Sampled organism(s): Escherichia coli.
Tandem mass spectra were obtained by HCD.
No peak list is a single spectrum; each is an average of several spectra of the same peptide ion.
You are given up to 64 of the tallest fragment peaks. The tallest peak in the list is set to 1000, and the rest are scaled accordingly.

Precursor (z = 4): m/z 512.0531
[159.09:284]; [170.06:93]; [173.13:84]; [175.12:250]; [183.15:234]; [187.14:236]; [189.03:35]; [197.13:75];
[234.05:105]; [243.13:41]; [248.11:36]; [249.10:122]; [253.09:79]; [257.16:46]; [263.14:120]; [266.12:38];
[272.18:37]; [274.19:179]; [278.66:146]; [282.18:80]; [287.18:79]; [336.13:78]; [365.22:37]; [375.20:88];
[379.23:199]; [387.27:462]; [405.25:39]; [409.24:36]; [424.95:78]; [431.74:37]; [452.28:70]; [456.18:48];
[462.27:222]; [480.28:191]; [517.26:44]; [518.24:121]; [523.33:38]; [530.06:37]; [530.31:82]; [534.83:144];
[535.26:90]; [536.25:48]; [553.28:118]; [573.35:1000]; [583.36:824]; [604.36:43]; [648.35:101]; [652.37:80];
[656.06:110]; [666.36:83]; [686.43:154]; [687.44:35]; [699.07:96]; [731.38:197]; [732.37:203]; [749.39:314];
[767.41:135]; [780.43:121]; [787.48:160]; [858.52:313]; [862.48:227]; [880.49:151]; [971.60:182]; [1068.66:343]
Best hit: QHSLSLTLPPLATIWLVR, very high, 99%
Modifications: none | Elemental formula: C96H157N25O24 | Monoisotopic mass: 2044.1833 Da | Share of listed intensity explained: 71% | Cleavages seen: 14 of 17 | From protein: 1,4-alpha-glucan branching enzyme GlgB (glgB, P07762) | Protein positions: 708-725 | Taxon: Escherichia coli
Fragment matches:
ion	m/z
y1	175.12
y2	274.19
y3	387.27
y4	573.35
y4 2+	287.18
y5	686.43
y6	787.48
y7	858.52
y8	971.60
y9	1068.66
y9 2+	534.83
y10 2+	583.36
b2	266.12
b5	553.28
b6	666.36
b7	767.41
b8	880.49
y2-NH3	257.16
y4-NH3 2+	278.66
b2-H2O	248.11
b2-NH3	249.10
b3-NH3	336.13
b5-H2O	535.26
b5-NH3	536.25
b6-H2O	648.35
b7-H2O	749.39
b7-H2O 2+	375.20
b8-H2O	862.48
b8-H2O 2+	431.74
int(PLA)	282.18
int(PPLA)	379.23
int(TLPP)	409.24
int(PPLAT)	480.28
Imm-W	159.09
y5 isotope	687.44